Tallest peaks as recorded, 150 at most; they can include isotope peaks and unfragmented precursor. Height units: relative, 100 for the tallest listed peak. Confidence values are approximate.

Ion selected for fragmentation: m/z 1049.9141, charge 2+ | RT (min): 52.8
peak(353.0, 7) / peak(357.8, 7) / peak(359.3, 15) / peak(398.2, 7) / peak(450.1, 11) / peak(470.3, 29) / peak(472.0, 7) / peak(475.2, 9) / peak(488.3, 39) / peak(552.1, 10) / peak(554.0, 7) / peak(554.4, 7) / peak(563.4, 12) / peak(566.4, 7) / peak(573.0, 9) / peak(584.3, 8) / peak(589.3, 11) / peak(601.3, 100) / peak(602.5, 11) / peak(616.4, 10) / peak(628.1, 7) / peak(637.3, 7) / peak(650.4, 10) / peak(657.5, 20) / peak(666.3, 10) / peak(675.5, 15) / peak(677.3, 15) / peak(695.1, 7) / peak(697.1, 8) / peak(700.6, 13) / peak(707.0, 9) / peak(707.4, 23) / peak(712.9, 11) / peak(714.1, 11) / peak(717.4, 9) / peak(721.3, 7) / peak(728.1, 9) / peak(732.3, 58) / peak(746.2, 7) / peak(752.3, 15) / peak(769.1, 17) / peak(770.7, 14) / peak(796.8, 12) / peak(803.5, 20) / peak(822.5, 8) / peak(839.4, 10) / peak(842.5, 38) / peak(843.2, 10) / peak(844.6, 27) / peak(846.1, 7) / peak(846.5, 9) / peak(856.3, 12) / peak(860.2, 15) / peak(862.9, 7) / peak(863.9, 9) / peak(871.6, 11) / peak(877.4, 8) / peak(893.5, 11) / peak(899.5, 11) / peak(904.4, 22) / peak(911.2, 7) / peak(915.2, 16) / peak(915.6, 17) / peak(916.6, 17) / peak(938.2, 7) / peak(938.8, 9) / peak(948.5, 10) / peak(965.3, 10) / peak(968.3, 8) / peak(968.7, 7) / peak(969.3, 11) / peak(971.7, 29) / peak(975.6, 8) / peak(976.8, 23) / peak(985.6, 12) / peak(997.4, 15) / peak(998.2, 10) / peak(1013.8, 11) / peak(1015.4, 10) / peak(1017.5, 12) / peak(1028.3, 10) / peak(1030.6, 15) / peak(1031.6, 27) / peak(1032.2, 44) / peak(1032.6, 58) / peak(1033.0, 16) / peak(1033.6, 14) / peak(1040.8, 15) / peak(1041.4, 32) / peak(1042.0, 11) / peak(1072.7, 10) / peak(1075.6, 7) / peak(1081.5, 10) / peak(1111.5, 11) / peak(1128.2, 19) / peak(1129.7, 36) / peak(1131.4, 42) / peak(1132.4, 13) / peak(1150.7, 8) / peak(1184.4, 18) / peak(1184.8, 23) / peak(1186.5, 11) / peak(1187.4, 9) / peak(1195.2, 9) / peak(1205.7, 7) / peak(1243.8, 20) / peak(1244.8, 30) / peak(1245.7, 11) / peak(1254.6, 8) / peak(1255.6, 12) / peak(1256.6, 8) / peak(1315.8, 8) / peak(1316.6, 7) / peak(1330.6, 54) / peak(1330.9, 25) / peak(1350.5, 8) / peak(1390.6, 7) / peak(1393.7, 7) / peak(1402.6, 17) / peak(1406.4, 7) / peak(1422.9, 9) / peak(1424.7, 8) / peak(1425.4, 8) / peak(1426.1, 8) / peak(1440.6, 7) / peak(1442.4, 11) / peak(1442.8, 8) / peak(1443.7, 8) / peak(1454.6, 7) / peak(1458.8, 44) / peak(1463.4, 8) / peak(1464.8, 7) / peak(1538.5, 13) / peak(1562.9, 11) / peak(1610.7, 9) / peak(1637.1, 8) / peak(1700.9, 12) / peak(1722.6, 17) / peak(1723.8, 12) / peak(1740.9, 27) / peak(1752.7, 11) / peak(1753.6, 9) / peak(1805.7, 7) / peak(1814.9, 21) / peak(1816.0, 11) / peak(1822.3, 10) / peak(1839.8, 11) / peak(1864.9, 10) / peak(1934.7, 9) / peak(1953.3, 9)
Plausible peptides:
- C(+57.02)C(+57.02)SEC(+57.02)SALTDAHSC(+57.02)IEAK, probable
Modified residues: carbamidomethylation on C1, carbamidomethylation on C2, carbamidomethylation on C5 and carbamidomethylation on C14
Precursor error: -4.2 ppm
Intensity explained: 13%
Bond coverage: 10 of 17
Protein: PSI domain-containing protein (AB1Y20_002843, A0AB34JA34)
Residues: 1592-1609
Protein's organism: Prymnesium parvum
Order taken from the database: C1-S3, C5-S6, S13-I15, E16-K18
Identified fragments:
707.4 → y_6
844.6 → y_7
915.6 → y_8
1030.6 → y_9
1131.4 → y_10
566.4 → y_10++
1244.8 → y_11
1315.8 → y_12
1562.9 → y_14
846.5 → y_15++
968.3 → b_8
1184.4 → b_10
1255.6 → b_11
1752.7 → b_15
697.1 → b_5 or b_12++
1132.4 → y_10 isotope
1245.7 → y_11 isotope
1256.6 → b_11 isotope
1316.6 → y_12 isotope
1753.6 → b_15 isotope

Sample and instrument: The specimen is from Prymnesium parvum. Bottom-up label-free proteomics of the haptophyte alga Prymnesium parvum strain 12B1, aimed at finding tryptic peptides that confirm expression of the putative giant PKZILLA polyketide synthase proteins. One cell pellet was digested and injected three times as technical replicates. Sample conditions: strain: 12B1; material: lyophilized cell pellet; extract: tryptic peptides (urea/SDS lysate). Digested with trypsin. Acquisition details: instrument Orbitrap Fusion, fragmentation CID. Fragment masses are of low resolution, good to about 0.5 m/z.